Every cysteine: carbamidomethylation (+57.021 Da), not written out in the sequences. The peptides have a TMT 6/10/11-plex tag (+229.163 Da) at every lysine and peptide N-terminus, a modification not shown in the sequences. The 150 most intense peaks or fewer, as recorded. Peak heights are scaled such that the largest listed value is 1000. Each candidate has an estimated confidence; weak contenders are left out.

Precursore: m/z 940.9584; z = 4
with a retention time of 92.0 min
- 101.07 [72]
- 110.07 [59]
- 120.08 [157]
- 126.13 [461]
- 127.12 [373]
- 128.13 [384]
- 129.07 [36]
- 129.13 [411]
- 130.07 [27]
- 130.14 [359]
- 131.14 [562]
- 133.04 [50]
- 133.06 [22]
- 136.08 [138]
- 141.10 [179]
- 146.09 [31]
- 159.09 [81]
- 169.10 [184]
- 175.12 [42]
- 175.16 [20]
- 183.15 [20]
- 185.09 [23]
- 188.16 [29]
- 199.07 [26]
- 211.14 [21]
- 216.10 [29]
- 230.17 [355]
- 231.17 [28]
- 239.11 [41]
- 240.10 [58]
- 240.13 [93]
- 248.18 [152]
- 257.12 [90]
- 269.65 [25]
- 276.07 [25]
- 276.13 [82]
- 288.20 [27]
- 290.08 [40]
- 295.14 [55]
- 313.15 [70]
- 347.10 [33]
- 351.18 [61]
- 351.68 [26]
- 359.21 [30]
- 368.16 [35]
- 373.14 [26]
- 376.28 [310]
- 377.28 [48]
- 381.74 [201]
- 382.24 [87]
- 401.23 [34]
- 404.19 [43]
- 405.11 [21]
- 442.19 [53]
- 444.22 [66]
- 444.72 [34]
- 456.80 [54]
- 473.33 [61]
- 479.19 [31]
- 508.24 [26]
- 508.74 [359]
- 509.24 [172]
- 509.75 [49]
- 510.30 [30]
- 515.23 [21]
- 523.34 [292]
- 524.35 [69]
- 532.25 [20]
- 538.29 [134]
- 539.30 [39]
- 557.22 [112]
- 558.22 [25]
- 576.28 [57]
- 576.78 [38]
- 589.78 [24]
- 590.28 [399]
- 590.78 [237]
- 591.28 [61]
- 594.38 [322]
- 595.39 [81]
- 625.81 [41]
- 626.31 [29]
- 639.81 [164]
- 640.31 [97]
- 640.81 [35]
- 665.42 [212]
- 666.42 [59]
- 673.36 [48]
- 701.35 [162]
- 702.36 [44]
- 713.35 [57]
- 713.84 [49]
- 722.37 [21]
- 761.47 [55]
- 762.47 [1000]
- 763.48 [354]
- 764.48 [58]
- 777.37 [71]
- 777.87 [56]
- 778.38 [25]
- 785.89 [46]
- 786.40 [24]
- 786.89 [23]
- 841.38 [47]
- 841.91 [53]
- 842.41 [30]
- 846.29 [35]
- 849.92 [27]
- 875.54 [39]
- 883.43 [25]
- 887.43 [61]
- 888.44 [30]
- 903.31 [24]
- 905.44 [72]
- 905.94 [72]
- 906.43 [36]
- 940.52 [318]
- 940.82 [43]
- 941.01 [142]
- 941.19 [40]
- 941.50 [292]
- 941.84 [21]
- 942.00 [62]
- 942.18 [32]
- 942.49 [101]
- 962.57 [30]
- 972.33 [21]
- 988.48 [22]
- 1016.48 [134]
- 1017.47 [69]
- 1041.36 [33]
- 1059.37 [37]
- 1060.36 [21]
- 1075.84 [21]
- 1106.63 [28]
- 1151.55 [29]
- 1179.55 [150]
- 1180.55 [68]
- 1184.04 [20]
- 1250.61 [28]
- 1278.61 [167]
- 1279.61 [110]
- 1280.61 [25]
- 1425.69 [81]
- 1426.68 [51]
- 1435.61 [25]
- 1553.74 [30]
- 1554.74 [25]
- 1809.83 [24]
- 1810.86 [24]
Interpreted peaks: 376.28 = y1, 523.34 = y2, 594.38 = y3, 665.42 = y4, 762.47 = y5, 381.74 = y5 2+, 1106.63 = y9, 401.23 = b2, 538.29 = b3, 269.65 = b3 2+, 701.35 = b4, 351.18 = b4 2+, 887.43 = b5, 444.22 = b5 2+, 1016.48 = b6, 508.74 = b6 2+, 1179.55 = b7, 590.28 = b7 2+, 1278.61 = b8, 639.81 = b8 2+, 1425.69 = b9, 713.35 = b9 2+, 1553.74 = b10, 777.37 = b10 2+, 905.44 = b12 2+, 510.30 = a3, 673.36 = a4, 988.48 = a6, 1151.55 = a7, 141.10 = int PA-CO, 169.10 = int PA, 183.15 = int LP-CO, 185.09 = int PS, 211.14 = int LP, 216.10 = int SQ, 240.13 = int PAA, 257.12 = int QQ, 276.07 = int DC, 276.13 = int FQ, 290.08 = int CE, 295.14 = int QPS-H2O, 313.15 = int QPS, 347.10 = int CEG, 373.14 = int QED, 404.19 = int FQQ, 405.11 = int EDC, 442.19 = int PSQE, 479.19 = int YWE, 532.25 = int FQQQ, 557.22 = int PSQED, 101.07 = imm. Q, 110.07 = imm. H, 120.08 = imm. F, 133.04 = imm. C(cam), 136.08 = imm. Y, 159.09 = imm. W, 230.17 = cleaved tag, 126.13 = reporter, 127.12 = reporter, 128.13 = reporter, 129.13 = reporter, 130.14 = reporter, 131.14 = reporter, 231.17 = cleaved tag isotope, 351.68 = b4 2+ isotope, 377.28 = y1 isotope, 382.24 = y5 2+ isotope, 444.72 = b5 2+ isotope, 509.24 = b6 2+ isotope, 509.75 = b6 2+ 2nd isotope, 524.35 = y2 isotope, 539.30 = b3 isotope, 558.22 = int PSQED isotope, 590.78 = b7 2+ isotope, 591.28 = b7 2+ 2nd isotope, 595.39 = y3 isotope, 640.31 = b8 2+ isotope, 640.81 = b8 2+ 2nd isotope, 666.42 = y4 isotope, 702.36 = b4 isotope, 713.84 = b9 2+ isotope, 763.48 = y5 isotope, 764.48 = y5 2nd isotope, 777.87 = b10 2+ isotope, 778.38 = b10 2+ 2nd isotope, 888.44 = b5 isotope, 905.94 = b12 2+ isotope, 906.43 = b12 2+ 2nd isotope, 1017.47 = b6 isotope, 1180.55 = b7 isotope, 1279.61 = b8 isotope, 1280.61 = b8 2nd isotope, 1426.68 = b9 isotope, 1554.74 = b10 isotope
Top hit: GNHYWEYVFQQQPSQEDCEGSSLPAAFK, probability 90%
PTMs: only the fixed ones
Formula: C163[13C]8H244N40[15N]2O52S
Precursor mass error: +10.0 ppm
Cleavages seen: 16 of 27
Protein's organism: Bos taurus
Precursor neutral mass: 3759.804 Da
Residues whose order the peaks leave open: G1-N2, P13-E19, G20-L23

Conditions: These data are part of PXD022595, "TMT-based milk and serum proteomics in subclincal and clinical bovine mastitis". Species of origin: Bos taurus. Naturally occurring bovine mastitis was studied by quantifying milk and serum proteome changes in healthy cows, cows with subclinical mastitis and cows with clinical mastitis. Samples from individual cows were TMT sixplex labelled together with a pooled internal standard and analysed by shotgun LC-MS/MS; these runs are the serum sets. The sample: material: serum. The proteins underwent trypsin digestion. The measurements were made on Q Exactive.